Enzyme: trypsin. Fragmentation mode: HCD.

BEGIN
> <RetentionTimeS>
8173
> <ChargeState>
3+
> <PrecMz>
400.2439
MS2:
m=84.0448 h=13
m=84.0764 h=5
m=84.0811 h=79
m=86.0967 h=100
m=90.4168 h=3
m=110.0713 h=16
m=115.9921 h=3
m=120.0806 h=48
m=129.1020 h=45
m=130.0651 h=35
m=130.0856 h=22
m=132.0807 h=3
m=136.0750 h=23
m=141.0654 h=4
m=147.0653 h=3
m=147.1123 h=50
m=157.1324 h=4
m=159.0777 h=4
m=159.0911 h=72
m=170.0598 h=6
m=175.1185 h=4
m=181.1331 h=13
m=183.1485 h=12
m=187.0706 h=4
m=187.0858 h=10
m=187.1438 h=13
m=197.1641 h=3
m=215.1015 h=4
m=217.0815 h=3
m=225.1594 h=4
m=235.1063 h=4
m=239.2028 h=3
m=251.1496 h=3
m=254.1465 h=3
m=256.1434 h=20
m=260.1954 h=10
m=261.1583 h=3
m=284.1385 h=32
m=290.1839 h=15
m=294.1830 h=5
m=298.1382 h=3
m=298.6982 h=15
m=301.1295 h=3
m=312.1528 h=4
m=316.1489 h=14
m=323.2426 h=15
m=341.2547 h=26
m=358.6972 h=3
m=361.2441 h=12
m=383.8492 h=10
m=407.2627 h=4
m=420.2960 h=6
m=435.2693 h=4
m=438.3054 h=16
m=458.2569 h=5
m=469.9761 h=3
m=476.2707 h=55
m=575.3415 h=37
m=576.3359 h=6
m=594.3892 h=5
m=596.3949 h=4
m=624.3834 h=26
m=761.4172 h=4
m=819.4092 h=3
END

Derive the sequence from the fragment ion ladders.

The precursor's neutral mass is 1197.710 Da, given m/z 400.2439 and charge 3+.

The y series is read from the C-terminus and starts from water plus a proton (19.018):
y1 147.1123: +128.0945 = K
y2 260.1954: +113.0831 = L/I
y3 361.2441: +101.0487 = T
y4 476.2707: +115.0266 = D
y5 575.3415: +99.0708 = V
y6 761.4172: +186.0757 = W
Taking the last y ion from MH+ leaves 437.30 = an open gap

b series read N-terminus first; origin at a proton (1.007):
b? 341.2547: +340.2474 = an open gap
b? 438.3054: +97.0507 = P
b? 624.3834: +186.0780 = W

From these steps alone: <gap 340.2474>PWVDTLK. Each L may be isoleucine.

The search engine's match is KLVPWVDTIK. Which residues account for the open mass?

KLV accounts for the 340.2474 gap (calc. 340.247).
Calculated mass 1197.712 Da; observed 1197.710 Da.

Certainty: 99%
Peaks accounted for:
ion	m/z
immonium K-NH3	84.0811
immonium L/I	86.0967
y1-H2O	129.1020
y1-NH3	130.0856
y1	147.1123
immonium W	159.0911
int VD	215.1015
int DT	217.0815
b2-NH3	225.1594
int PW-CO	256.1434
y2	260.1954
int PW	284.1385
int VDT-H2O	298.1382
int VDT	316.1489
b3-H2O	323.2426
b3	341.2547
y3	361.2441
b4-H2O	420.2960
b4	438.3054
y4-H2O	458.2569
y4	476.2707
y5	575.3415
b5	624.3834
y6	761.4172